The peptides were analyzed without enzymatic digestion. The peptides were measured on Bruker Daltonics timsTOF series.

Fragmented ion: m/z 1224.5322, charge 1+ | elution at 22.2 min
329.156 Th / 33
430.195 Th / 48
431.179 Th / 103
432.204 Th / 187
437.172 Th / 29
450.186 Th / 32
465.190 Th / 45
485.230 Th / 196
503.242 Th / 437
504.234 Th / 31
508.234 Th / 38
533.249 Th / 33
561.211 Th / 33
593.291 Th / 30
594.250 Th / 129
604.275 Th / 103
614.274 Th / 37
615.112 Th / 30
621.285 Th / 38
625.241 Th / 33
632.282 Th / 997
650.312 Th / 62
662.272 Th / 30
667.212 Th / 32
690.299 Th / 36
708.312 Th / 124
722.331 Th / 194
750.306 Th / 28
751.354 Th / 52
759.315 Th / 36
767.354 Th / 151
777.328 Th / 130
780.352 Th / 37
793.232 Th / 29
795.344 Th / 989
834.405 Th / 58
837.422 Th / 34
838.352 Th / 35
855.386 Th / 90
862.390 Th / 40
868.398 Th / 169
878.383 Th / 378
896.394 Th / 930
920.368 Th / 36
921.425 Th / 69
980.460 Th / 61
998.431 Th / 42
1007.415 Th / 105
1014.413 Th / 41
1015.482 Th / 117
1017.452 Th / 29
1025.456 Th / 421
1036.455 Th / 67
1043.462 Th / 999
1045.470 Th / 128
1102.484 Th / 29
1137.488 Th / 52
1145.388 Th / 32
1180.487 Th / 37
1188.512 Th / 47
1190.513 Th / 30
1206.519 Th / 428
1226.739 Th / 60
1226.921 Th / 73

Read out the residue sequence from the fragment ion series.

For the precursor at m/z 1224.5322 in charge state 1+, the neutral mass is 1223.525 Da.

y series | from C-terminus | start H2O + H+ (19.018):
y(n) 430.195: +411.177 = a gap (residues unknown)
y(n) 921.425: +491.230 = a gap (residues unknown)
y(n) 1036.455: +115.030 = D
y(n) 1137.488: +101.033 = T
From the end of the y ladder to the whole peptide (MH+): 87.04 = S

The b ladder begins at 1.007 (a proton) and is read from the N-terminus:
b(n) 432.204: +431.197 = a gap (residues unknown)
b(n) 503.242: +71.038 = A
b(n) 632.282: +129.040 = E
b(n) 795.344: +163.062 = Y
b(n) 896.394: +101.050 = T
b(n) 1043.462: +147.068 = F
Gap from the last b ion to MH+ - H2O: 163.06 = Y

From b 432.204, y 921.425 and the neutral mass: 128.09 = K

Matched to STDKAEYTFY, 1223.535 Da calc.

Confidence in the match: 0.99
Peak assignments: y3 = 430.195; y7 = 921.425; y8 = 1036.455; y9 = 1137.488; b4 = 432.204; b5 = 503.242; b6 = 632.282; b7 = 795.344; b8 = 896.394; b9 = 1043.462; b5-H2O = 485.230; b6-H2O = 614.274; b7-H2O = 777.328; b8-H2O = 878.383; b9-H2O = 1025.456; a7 = 767.354; a8 = 868.398; precursor-H2O = 1206.519; internal AEYT = 465.190